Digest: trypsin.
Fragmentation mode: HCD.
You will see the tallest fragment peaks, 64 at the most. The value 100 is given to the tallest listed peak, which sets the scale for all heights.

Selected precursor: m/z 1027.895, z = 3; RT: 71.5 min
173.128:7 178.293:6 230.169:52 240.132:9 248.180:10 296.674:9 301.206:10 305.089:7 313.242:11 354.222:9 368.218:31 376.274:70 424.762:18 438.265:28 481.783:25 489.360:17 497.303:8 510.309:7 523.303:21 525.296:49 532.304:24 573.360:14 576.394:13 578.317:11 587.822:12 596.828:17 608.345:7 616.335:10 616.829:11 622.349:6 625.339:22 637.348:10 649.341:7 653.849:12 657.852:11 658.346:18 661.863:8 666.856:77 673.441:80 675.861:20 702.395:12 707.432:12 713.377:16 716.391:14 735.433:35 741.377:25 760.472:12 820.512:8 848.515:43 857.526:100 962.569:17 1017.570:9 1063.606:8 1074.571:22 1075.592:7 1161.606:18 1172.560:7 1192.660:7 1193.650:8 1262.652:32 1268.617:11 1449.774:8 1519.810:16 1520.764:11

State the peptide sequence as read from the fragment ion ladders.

For the precursor at m/z 1027.895 in charge state 3+, the neutral mass is 3080.663 Da.

For the y series, read from the C-terminus and start from water plus a proton (19.018):
y1 376.274: +357.256 = K(+229.16)
y2 489.360: +113.086 = L/I
y3 576.394: +87.034 = S
y4 673.441: +97.047 = P
y5 760.472: +87.031 = S
y6 857.526: +97.054 = P
y8 1074.571: +217.045 = a gap that could be C(+57.02) + G
y9 1161.606: +87.035 = S
y10 1262.652: +101.046 = T
MH+ exceeds the last y ion by 1819.02, corresponding to an unassigned stretch

b fragments, read from the N-terminus, starting with one proton (1.007):
b1 301.206: +300.199 = A with the terminal +229.16
b2 438.265: +137.059 = H
b3 525.296: +87.031 = S
b4 622.349: +97.053 = P
b5 735.433: +113.084 = L/I
b6 848.515: +113.082 = L/I
b7 962.569: +114.054 = N
b8 1063.606: +101.037 = T
b9 1192.660: +129.054 = E

Across the two ladders, b 1192.660 to the complement of y 1262.652: 627.37 = an unassigned stretch

From these steps alone: [TMT6plex]-AHSPLLNTE<gap 627.37>TS<gap 217.045>PSPSLK[TMT6plex]. Each L may be isoleucine.

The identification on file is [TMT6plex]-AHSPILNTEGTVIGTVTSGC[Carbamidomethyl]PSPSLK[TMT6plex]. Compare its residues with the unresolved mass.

- GTVIGTV: calculated 627.359, observed 627.37
- GC[Carbamidomethyl]: calculated 217.052, observed 217.045
Whole peptide: calculated 3080.658 Da, measured 3080.663.

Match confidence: 0.99
Fragment annotation:
y1	376.274
y2	489.360
y3	576.394
y4	673.441
y5	760.472
y6	857.526
y8	1074.571
y9	1161.606
y10	1262.652
y13	1519.810
b1	301.206
b2	438.265
b3	525.296
b4	622.349
b5	735.433
b5++	368.218
b6	848.515
b6++	424.762
b7	962.569
b7++	481.783
b8	1063.606
b8++	532.304
b9	1192.660
b9++	596.828
b10++	625.339
b11++	675.861
b12	1449.774
b8-H2O++	523.303
b9-H2O++	587.822
b10-H2O++	616.335
b10-NH3++	616.829
b11-H2O++	666.856
b12-H2O++	716.391
a3	497.303
a5	707.432
int. SGC[Carbamidomethyl]	305.089
tag ion	230.169